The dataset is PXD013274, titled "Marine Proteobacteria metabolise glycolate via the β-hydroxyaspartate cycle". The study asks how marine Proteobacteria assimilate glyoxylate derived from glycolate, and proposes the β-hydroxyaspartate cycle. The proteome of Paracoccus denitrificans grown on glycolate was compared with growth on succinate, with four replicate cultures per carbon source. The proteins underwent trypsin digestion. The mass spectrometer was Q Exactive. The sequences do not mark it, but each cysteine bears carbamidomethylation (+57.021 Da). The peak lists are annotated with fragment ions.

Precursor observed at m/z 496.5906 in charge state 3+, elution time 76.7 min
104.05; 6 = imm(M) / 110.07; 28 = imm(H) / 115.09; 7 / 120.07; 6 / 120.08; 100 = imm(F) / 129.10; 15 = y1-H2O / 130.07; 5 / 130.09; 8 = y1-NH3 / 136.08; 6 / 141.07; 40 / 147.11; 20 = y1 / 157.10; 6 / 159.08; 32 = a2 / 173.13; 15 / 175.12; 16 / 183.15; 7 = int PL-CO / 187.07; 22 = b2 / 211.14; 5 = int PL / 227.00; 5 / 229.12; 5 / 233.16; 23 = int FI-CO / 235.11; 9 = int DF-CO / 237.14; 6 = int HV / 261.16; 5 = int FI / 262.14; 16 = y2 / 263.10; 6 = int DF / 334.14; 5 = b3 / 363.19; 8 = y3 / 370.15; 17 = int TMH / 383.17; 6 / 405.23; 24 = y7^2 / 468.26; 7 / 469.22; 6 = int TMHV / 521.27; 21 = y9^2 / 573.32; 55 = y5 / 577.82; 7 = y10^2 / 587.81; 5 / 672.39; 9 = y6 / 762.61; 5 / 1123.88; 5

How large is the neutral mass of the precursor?
Multiplying (m/z − 1.00728) by 3 gives a neutral mass of 1486.750 Da.

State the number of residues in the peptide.
13 amino acid residues.

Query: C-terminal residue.
K, lysine.

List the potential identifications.
ADFITMHVPLTDK, secure